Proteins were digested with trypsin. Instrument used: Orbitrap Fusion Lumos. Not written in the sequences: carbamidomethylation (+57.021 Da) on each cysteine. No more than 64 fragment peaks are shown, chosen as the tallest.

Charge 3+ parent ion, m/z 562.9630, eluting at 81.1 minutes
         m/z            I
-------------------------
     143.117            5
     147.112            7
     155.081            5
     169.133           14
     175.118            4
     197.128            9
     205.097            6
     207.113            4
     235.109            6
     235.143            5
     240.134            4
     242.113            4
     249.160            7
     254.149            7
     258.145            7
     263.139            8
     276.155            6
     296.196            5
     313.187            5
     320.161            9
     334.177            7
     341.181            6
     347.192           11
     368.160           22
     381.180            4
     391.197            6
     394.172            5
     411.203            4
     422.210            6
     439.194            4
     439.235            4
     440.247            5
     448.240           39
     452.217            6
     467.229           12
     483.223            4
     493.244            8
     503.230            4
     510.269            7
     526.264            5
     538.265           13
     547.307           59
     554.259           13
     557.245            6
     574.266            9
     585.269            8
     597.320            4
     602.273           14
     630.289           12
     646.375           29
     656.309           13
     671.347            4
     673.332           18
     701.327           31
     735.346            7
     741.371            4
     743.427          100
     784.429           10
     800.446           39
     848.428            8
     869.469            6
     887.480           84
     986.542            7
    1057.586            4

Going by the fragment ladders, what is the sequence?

Precursor m/z = 562.9630, charge = 3+, neutral mass = 1685.867 Da.

y ions, from the C-terminus, starting at water plus a proton (19.018):
y1 147.112: +128.094 = K
y2 276.155: +129.043 = E
y3 347.192: +71.037 = A
y4 448.240: +101.048 = T
y5 547.307: +99.067 = V
y6 646.375: +99.068 = V
y7 743.427: +97.052 = P
y8 800.446: +57.019 = G
y9 887.480: +87.034 = S
y10 986.542: +99.062 = V
y11 1057.586: +71.044 = A
Taking the last y ion from MH+ leaves 629.29 = a stretch of undetermined residues

The b ladder begins at 1.007 (a proton) and is read from the N-terminus:
b2 205.097: +204.090 = a mass that would fit F + G
b3 368.160: +163.063 = Y
b4 467.229: +99.069 = V
b5 630.289: +163.060 = Y
b6 701.327: +71.038 = A

Combined: [gap 204.090]YVYAVSGPVVTAEK. These steps give only the mass of each gap.

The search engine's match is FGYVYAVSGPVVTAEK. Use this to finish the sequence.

FG weighs 204.090, for the gap of 204.090.
Its calculated mass is 1685.866 Da, and the precursor gives 1685.867.

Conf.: 0.99
Identified fragments:
y_1 147.11
y_2 276.16
y_3 347.19
y_4 448.24
y_5 547.31
y_6 646.38
y_7 743.43
y_8 800.45
y_9 887.48
y_10 986.54
y_11 1057.59
b_2 205.10
b_3 368.16
b_4 467.23
b_5 630.29
b_6 701.33
y_2-H2O 258.15
y_9-H2O 869.47
a_4 439.24
a_6 673.33
internal GP 155.08
internal PV-CO 169.13
internal PV 197.13
internal YA-CO 207.11
internal YA 235.11
internal YV-CO 235.14
internal SGP 242.11
internal GPV 254.15
internal YV 263.14
internal PVV 296.20
internal GYV 320.16
internal VYA 334.18
internal VSGP 341.18
internal GYVY 483.22
internal PVVTAE 597.32